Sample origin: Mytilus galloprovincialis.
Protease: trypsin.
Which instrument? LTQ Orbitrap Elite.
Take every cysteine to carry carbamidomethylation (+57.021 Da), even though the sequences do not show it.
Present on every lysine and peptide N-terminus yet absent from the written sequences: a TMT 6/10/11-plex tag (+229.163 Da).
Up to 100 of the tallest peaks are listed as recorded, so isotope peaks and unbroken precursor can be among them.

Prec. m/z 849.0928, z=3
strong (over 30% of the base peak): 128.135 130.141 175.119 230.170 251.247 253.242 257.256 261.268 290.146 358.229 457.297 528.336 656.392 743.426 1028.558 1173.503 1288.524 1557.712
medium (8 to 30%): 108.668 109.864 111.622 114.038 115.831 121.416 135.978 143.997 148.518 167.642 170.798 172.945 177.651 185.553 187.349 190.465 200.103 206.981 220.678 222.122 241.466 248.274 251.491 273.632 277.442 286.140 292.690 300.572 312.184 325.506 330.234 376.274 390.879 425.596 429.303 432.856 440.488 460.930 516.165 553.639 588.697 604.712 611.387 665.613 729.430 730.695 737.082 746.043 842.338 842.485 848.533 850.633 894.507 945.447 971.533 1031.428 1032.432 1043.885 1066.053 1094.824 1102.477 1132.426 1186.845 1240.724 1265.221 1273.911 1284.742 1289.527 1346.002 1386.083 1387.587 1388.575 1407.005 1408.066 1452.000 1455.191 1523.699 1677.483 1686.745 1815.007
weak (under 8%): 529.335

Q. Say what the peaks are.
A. reporter ion at 128.135, reporter ion at 130.141, y1 at 175.119, internal AQ at 200.103, intact tag at 230.170, internal VEG at 286.140, y2 at 290.146, a1 at 330.234, b1 at 358.229, a2 at 429.303, b2 at 457.297, b3 at 528.336, b3 iso1 at 529.335, b4 at 656.392, b5 at 743.426, b6 at 842.485, y17²⁺ at 945.447, b7 at 971.533, b8 at 1028.558, y8-NH3 at 1031.428, y8-NH3 iso1 at 1032.432, y9-NH3 at 1102.477, y10-NH3 at 1173.503, b10 at 1240.724, y11-NH3 at 1288.524, y11-NH3 iso1 at 1289.527, y12-NH3 at 1387.587, y14-NH3 at 1557.712, y15-NH3 at 1686.745

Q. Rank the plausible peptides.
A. QVAQSVEGIVDAAQQACRDDR
Probability correct: 0.99

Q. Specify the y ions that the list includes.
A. y1, y2 and y17.

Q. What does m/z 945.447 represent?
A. Peak at m/z 945.447, assigned y17²⁺: the last 17 residues (SVEGIVDAAQQACRDDR), charge 2+.

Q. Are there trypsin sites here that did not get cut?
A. The number of missed sites is 1: after R18.